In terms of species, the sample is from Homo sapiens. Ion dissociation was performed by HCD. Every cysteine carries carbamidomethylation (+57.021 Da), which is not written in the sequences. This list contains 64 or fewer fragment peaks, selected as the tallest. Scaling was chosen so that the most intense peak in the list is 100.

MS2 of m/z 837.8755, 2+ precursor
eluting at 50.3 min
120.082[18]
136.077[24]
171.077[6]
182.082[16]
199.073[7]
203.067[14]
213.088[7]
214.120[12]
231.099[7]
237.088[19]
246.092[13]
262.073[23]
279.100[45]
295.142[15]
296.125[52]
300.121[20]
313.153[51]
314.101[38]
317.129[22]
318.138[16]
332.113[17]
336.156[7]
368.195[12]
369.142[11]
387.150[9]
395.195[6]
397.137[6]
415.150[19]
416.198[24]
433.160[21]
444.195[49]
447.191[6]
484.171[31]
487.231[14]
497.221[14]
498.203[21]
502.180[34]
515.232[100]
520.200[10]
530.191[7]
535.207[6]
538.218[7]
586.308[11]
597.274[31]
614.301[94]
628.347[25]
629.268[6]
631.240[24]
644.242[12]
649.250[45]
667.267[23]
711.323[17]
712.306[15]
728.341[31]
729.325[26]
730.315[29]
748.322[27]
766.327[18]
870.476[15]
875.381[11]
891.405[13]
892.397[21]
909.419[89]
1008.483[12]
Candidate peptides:
1. DSETSFVPTNMAVNY (confident)
Modified residues: none | Formula: C72H107N17O27S | Calculated monoisotopic mass: 1673.7243 Da | Bonds covered: 10 of 14 | Protein: Splicing factor C9orf78 (C9orf78, Q9NZ63) | Species: Homo sapiens
Ion assignments:
- imm(F), 120.08
- imm(Y), 136.08
- y1, 182.08
- b2, 203.07
- int ET-H2O, 213.09
- int VN, 214.12
- int ET, 231.10
- int NM, 246.09
- y2-NH3, 279.10
- int PTN-H2O, 295.14
- y2, 296.13
- int PTN, 313.15
- b3-H2O, 314.10
- int NMA, 317.13
- b3, 332.11
- int TSF, 336.16
- y3, 395.20
- b4-H2O, 415.15
- int NMAV, 416.20
- b4, 433.16
- int PTNM, 444.20
- b5-H2O, 502.18
- int PTNMA, 515.23
- y5, 597.27
- int PTNMAV, 614.30
- b6-H2O, 649.25
- b6, 667.27
- y6, 711.32
- b7-H2O, 748.32
- b7, 766.33
- y8-H2O, 891.41
- y8-NH3, 892.40
- y8, 909.42
- y9, 1008.48